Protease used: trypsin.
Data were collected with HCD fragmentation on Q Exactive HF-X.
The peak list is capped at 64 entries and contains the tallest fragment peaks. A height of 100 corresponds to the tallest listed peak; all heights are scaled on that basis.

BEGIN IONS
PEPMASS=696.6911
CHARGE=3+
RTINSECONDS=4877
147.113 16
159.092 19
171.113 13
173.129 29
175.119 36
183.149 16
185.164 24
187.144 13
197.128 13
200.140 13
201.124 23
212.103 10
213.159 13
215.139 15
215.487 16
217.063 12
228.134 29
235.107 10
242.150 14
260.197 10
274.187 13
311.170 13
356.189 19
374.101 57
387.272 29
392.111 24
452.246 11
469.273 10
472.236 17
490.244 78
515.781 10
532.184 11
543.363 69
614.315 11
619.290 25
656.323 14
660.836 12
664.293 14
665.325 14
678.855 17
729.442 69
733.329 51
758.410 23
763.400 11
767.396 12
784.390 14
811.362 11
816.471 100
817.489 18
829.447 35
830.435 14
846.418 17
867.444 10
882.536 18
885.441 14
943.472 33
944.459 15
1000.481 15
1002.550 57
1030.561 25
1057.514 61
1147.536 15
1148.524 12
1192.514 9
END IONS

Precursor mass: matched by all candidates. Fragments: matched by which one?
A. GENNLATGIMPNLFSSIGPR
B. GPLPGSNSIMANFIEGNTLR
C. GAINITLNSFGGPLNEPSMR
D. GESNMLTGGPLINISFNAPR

(C)

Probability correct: 0.99
Marked peaks: y4 (490.24), y10 (1057.51), y6 (733.33), y1 (175.12), y8 (943.47), y5 (619.29), b4 (356.19), y7 (846.42), y8++ (472.24), y9 (1000.48), b3 (242.15), b5-NH3 (452.25), internal GGP (212.10), b9-NH3 (867.44), b5 (469.27)
Probably mixed in: EDM[Oxidation]WSWGVLVR (2+), giving y2 (274.19), y3 (387.27), b3 (392.11), y5 (543.36), y6 (729.44), y7 (816.47), y8 (1002.55)